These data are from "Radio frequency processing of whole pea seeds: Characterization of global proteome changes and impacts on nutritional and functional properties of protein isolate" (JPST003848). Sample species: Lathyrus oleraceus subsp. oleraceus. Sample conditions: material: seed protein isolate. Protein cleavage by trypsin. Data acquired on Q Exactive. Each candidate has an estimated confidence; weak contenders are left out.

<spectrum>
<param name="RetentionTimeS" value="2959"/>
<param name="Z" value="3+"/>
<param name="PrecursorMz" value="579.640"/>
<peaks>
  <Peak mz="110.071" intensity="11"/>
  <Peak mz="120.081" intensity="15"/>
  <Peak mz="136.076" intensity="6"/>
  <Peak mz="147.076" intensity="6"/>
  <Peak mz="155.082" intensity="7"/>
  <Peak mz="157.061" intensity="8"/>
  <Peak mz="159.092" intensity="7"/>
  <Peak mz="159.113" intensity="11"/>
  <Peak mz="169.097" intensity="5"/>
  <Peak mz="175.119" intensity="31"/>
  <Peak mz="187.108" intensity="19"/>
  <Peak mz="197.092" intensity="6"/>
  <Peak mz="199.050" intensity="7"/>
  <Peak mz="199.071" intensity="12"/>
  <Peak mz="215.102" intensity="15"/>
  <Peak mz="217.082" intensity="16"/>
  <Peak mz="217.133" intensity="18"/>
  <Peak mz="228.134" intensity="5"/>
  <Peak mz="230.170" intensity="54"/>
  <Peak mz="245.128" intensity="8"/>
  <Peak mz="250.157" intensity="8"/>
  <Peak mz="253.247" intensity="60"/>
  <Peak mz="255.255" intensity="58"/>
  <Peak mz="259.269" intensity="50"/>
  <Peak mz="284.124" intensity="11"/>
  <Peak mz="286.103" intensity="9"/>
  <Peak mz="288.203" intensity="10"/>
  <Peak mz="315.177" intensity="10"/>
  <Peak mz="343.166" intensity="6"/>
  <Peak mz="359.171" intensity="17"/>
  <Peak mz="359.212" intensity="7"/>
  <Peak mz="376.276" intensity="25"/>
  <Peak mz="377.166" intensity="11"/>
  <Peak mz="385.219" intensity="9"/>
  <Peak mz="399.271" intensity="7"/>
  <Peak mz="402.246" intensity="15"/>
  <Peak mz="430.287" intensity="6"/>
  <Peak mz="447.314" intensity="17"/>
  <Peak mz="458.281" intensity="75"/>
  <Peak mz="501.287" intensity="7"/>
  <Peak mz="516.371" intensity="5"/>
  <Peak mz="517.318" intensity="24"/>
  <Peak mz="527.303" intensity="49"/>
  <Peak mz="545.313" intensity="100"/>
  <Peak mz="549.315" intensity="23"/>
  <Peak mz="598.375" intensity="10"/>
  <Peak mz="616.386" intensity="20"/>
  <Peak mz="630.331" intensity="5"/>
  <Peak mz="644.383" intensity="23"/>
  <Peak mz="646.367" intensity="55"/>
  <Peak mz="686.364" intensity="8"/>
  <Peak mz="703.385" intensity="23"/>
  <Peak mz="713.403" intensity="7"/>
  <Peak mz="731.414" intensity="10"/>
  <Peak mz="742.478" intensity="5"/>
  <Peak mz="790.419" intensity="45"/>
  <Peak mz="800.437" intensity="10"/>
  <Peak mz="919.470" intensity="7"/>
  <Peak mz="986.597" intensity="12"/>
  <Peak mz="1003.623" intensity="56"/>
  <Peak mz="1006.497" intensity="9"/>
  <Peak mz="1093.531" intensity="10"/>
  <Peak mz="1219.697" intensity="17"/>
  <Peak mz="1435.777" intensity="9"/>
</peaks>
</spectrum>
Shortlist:
  (tmt)-K(succ)SVSSESGPFNLR - probable, 90%
Modifications: a TMT 6/10/11-plex tag on the N-terminus and succinylation on K1
Elemental formula: C72[13C]4H122N19[15N]O26
Calculated monoisotopic mass: 1735.8944 Da
Cleavages seen: 12 of 12
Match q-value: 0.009
Observed mass: 1735.898 Da
Stretches of unproven order: none
Ion assignments:
120.081 F immonium
155.082 int(GP)
159.113 int(SV-CO)
169.097 int(SV-H2O)
175.119 y1
187.108 int(SV)
199.071 int(SE-H2O)
217.082 int(SE)
217.133 int(PF-CO)
228.134 int(NL)
230.170 intact tag
245.128 int(PF)
288.203 y2
315.177 y5-NH3²⁺
359.171 int(PFN)
385.219 y3-NH3
402.246 y3
430.287 a1
458.281 b1
517.318 a2
527.303 b2-H2O
545.313 b2
549.315 y4
616.386 a3
644.383 b3
646.367 y5
686.364 y6-NH3
703.385 y6
713.403 b4-H2O
731.414 b4
790.419 y7
800.437 b5-H2O
919.470 y8
1006.497 y9
1093.531 y10